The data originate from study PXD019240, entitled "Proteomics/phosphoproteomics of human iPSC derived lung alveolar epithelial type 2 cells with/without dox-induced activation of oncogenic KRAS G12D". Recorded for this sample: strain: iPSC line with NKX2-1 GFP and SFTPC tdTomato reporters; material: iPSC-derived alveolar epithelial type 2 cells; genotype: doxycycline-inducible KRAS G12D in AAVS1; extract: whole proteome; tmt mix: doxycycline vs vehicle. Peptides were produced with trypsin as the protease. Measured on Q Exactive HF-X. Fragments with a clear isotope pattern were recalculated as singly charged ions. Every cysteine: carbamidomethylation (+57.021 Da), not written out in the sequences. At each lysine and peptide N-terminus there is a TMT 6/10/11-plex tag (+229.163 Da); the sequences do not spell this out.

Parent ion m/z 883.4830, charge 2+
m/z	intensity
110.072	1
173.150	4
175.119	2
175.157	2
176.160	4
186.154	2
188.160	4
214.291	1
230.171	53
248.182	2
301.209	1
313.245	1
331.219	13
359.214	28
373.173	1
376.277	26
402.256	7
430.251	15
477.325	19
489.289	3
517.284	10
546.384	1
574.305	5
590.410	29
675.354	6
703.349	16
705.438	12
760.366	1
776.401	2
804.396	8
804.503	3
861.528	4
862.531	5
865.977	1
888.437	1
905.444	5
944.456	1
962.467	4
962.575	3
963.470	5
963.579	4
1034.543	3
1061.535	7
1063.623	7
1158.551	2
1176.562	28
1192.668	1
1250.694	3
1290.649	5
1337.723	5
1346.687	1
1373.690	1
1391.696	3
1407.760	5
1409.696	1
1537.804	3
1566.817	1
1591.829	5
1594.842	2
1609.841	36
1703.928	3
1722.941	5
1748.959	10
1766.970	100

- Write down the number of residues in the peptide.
  13 residues long.

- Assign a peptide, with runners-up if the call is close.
  EASGETTGVDITK (99%)

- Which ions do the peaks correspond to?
  y1 at 376.277 | y2 at 477.325 | y3 at 590.410 | y4 at 705.438 | y5 at 804.503 | y6 at 861.528 | y7 at 962.575 | y8 at 1063.623 | y9 at 1192.668 | y12 at 1407.760 | b1 at 359.214 | b2 at 430.251 | b3 at 517.284 | b4 at 574.305 | b5 at 703.349 | b6 at 804.396 | b7 at 905.444 | b8 at 962.467 | b9 at 1061.535 | b10 at 1176.562 | b8-H2O at 944.456 | b10-H2O at 1158.551 | a1 at 331.219 | a2 at 402.256 | a3 at 489.289 | a5 at 675.354 | a6 at 776.401 | internal TGVD at 373.173 | intact tag at 230.171 | b8+i at 963.470

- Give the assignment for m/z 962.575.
  The signal at m/z 962.575 is annotated y7: the last 7 residues (TGVDITK), charge 1+.

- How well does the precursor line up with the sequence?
  Calculation gives m/z 883.4828, hence an error of +0.2 ppm.